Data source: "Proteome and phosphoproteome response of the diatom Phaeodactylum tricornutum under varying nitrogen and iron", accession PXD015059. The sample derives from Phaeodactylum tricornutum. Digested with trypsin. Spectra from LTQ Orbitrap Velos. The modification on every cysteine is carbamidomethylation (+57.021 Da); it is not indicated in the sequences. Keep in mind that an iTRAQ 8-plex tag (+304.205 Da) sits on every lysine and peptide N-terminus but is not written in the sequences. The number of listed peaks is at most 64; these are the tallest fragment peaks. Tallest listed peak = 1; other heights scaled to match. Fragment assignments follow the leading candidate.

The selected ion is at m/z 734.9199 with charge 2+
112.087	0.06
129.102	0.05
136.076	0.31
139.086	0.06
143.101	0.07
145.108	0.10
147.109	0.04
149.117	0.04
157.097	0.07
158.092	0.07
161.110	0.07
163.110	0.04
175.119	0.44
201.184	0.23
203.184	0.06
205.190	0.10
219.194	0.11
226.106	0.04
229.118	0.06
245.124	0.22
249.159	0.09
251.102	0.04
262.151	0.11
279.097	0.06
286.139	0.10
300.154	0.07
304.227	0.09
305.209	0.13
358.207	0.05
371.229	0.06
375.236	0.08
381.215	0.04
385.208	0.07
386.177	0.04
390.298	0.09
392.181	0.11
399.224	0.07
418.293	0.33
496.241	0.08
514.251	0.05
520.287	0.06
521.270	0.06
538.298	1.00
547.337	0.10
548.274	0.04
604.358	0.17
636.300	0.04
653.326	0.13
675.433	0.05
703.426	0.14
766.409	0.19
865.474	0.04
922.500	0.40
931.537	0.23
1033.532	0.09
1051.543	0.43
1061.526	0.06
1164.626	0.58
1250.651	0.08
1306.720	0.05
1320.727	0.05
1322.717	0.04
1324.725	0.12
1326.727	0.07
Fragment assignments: 175.119 (y1) | 262.151 (y2) | 375.236 (y3) | 538.298 (y4) | 653.326 (y5) | 766.409 (y6) | 865.474 (y7) | 922.500 (y8) | 1051.543 (y9) | 418.293 (b1) | 547.337 (b2) | 604.358 (b3) | 703.426 (b4) | 931.537 (b6) | 158.092 (y1-NH3) | 245.124 (y2-NH3) | 358.207 (y3-NH3) | 520.287 (y4-H2O) | 521.270 (y4-NH3) | 636.300 (y5-NH3) | 1033.532 (y9-H2O) | 390.298 (a1) | 675.433 (a4) | 129.102 (internal GV-CO) | 157.097 (internal GV) | 229.118 (internal LD) | 251.102 (internal DY-CO) | 279.097 (internal DY) | 286.139 (internal EGV) | 385.208 (internal GVLD) | 392.181 (internal LDY) | 399.224 (internal EGVL) | 112.087 (Imm-R-NH3) | 136.076 (Imm-Y)
ID: IEGVLDYISR
Certainty: 0.99
Mass error: +0.8 ppm
Explained intensity: 67%
From protein: Vacuolar ATP synthase subunit D (PHATRDRAFT_51058, B7G360)
Taxon: Phaeodactylum tricornutum
Neutral mass: 1467.825 Da